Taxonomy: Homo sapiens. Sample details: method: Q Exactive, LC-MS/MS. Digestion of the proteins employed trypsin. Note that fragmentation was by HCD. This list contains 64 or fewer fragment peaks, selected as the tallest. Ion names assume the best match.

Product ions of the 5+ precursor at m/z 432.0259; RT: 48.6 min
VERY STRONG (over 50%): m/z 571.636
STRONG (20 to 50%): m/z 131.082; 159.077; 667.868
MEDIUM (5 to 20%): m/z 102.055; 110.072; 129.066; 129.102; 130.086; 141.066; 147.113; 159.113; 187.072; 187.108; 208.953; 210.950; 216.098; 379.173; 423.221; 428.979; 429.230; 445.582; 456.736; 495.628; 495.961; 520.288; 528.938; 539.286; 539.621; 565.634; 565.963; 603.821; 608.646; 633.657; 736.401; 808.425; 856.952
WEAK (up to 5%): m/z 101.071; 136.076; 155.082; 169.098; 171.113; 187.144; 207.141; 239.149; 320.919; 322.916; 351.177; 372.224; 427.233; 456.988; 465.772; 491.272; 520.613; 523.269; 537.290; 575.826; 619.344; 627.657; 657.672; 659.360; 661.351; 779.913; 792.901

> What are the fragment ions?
[(147.113, "y1"), (131.082, "y2++"), (575.826, "y11++"), (619.344, "y12++"), (667.868, "y13++"), (445.582, "y13+++"), (736.401, "y14++"), (491.272, "y14+++"), (779.913, "y15++"), (808.425, "y16++"), (539.286, "y16+++"), (856.952, "y17++"), (571.636, "y17+++"), (633.657, "y19+++"), (187.108, "b2"), (129.102, "y1-H2O"), (130.086, "y1-NH3"), (659.360, "y13-NH3++"), (169.098, "b2-H2O"), (159.113, "a2"), (101.071, "int(AG-CO)"), (129.066, "int(AG)"), (141.066, "int(SA-H2O)"), (155.082, "int(PG)"), (159.077, "int(SA)"), (187.072, "int(GE)"), (216.098, "int(SAG)"), (379.173, "int(PGSH)"), (102.055, "imm(E)"), (110.072, "imm(H)"), (539.621, "y16+++ isotope")]

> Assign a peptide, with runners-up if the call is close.
VSAGEPGSHPSPAPRRSPAGNK [99%]

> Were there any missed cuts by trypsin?
No cut occurred after R15 and R16, so the count is 2.

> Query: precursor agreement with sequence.
m/z (calc) = 432.0249; error = +2.2 ppm.

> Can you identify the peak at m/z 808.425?
The peak at m/z 808.425 is y16++: the last 16 residues (GSHPSPAPRRSPAGNK), charge 2+.

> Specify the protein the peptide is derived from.
FERM, ARHGEF and pleckstrin domain-containing protein 1 (FARP1, Q9Y4F1), residues 417 to 438.